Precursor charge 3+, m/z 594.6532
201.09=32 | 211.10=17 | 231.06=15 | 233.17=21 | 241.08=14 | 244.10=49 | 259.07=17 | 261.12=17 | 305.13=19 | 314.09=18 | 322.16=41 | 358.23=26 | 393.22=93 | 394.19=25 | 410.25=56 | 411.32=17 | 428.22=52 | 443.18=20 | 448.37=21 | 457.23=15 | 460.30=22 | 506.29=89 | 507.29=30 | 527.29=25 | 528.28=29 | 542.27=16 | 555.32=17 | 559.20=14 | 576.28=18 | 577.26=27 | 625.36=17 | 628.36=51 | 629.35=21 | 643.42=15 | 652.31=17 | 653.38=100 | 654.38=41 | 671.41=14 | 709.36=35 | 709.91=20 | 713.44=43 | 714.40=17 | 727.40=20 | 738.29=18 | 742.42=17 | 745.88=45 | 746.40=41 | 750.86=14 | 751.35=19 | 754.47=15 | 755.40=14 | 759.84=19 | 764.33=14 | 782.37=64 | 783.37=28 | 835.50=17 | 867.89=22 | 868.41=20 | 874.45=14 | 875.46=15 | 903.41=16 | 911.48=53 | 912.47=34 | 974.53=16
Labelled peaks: y2 = 322.16 | y3 = 393.22 | y4 = 506.29 | y5 = 653.38 | y6 = 782.37 | y7 = 911.48 | y12^2 = 727.40 | b2 = 201.09 | b4 = 457.23 | b5 = 528.28 | b6 = 643.42 | b7 = 742.42 | y2-17 = 305.13 | b6-18 = 625.36 | y3+i = 394.19 | y4+i = 507.29 | y5+i = 654.38 | y6+i = 783.37 | y7+i = 912.47
Call: SLKKADVEEEFLAFR
Match confidence: very strong
Formula: C81H128N20O25
Error: +1.0 ppm
Cleavages seen: 12 of 14
Protein match: Proliferation marker protein Ki-67 (MKI67, P46013)
Precursor neutral mass: 1780.938 Da

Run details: The sample is from Homo sapiens. The sample: strain: HEK293A; material: cells; genotype: co-transfected NTD-RRP1B and CTD-PP1g split TurboID; treatment: biotin labeling; time: 4 h biotin labeling; extract: streptavidin affinity purification, on-bead digestion. The protein sample was treated with trypsin for digestion. Instrument and fragmentation method: LTQ Orbitrap, HCD. Fragment tolerance: 0.5 m/z.